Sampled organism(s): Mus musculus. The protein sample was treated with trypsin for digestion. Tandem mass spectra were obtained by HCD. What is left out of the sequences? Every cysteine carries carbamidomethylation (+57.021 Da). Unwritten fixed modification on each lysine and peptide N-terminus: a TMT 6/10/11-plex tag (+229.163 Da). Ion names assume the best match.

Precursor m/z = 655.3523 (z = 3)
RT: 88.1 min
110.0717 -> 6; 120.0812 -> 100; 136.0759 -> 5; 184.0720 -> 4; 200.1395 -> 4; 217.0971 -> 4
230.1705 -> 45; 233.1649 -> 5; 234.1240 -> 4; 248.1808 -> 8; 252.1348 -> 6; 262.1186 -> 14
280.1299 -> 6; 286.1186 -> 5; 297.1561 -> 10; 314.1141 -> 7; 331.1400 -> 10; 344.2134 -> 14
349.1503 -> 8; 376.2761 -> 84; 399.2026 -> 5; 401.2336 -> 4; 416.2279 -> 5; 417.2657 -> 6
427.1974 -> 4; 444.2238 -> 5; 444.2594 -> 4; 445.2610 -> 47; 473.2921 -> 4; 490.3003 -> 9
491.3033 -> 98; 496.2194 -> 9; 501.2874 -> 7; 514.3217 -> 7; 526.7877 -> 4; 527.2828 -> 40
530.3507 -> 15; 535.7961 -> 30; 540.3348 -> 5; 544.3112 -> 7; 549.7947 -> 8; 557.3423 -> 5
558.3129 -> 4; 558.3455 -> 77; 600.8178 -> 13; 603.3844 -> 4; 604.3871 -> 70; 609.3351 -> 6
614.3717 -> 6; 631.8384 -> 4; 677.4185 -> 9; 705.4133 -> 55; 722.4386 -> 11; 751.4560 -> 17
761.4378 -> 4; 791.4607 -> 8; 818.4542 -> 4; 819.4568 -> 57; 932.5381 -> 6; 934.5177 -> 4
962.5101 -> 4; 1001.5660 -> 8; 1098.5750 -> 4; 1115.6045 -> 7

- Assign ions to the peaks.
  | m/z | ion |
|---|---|
| 120.0812 | imm F |
| 230.1705 | intact tag |
| 234.1240 | int. FN-CO |
| 262.1186 | int. FN |
| 344.2134 | b1 |
| 376.2761 | y1 |
| 417.2657 | a2 |
| 445.2610 | b2 |
| 473.2921 | y2-H2O |
| 491.3033 | y2 |
| 530.3507 | a3 |
| 540.3348 | b3-H2O |
| 558.3455 | b3 |
| 604.3871 | y3 |
| 677.4185 | a4 |
| 705.4133 | b4 |
| 751.4560 | y4 |
| 791.4607 | a5 |
| 819.4568 | b5 |
| 932.5381 | b6 |
| 934.5177 | y6-H3PO4 |
| 1001.5660 | b7-H3PO4 |
| 1115.6045 | b8-H3PO4 |

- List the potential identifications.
  NTLFNLS[Phospho]NFLDK, probability 0.99

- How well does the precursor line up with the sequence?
  Calc. m/z 655.3480, error +6.6 ppm.